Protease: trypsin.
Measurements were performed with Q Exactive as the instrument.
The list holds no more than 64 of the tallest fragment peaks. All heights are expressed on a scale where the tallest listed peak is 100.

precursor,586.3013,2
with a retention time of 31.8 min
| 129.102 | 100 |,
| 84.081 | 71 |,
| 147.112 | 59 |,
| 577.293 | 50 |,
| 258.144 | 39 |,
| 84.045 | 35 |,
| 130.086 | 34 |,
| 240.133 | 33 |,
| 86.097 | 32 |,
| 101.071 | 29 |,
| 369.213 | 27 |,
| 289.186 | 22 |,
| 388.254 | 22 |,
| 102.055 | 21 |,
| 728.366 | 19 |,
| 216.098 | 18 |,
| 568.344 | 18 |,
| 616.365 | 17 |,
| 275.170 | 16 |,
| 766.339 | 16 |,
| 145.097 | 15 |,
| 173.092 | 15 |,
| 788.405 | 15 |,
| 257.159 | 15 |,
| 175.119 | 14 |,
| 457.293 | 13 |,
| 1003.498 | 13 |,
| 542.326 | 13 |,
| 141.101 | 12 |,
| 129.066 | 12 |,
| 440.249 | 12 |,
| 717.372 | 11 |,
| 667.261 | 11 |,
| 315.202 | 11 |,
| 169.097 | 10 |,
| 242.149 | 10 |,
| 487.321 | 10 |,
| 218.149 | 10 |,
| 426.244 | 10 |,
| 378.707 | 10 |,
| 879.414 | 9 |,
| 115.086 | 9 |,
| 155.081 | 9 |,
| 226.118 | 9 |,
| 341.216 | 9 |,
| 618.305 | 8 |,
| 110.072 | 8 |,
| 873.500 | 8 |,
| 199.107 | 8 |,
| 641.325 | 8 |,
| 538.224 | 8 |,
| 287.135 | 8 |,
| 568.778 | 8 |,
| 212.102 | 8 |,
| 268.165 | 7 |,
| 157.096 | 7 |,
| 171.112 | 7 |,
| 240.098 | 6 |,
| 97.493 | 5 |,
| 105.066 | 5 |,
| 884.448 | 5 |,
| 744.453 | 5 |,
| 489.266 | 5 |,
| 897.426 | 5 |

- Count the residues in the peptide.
  Residue count: 12.

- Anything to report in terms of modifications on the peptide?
  No modification to report.

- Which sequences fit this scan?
  APSQAVESSPAK
Probability correct: 99%
Alternatives: n/a

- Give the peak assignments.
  {"84.045": "E-H2O immonium", "84.081": "K-NH3 immonium", "101.071": "Q immonium", "102.055": "E immonium", "129.102": "y1-H2O", "130.086": "y1-NH3", "141.101": "a2", "147.112": "y1", "169.097": "b2", "218.149": "y2", "287.135": "int(SQA)", "315.202": "y3", "489.266": "y5", "577.293": "precursor-H2O^2+", "618.305": "y6", "717.372": "y7", "788.405": "y8", "1003.498": "y10"}

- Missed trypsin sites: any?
  There are none.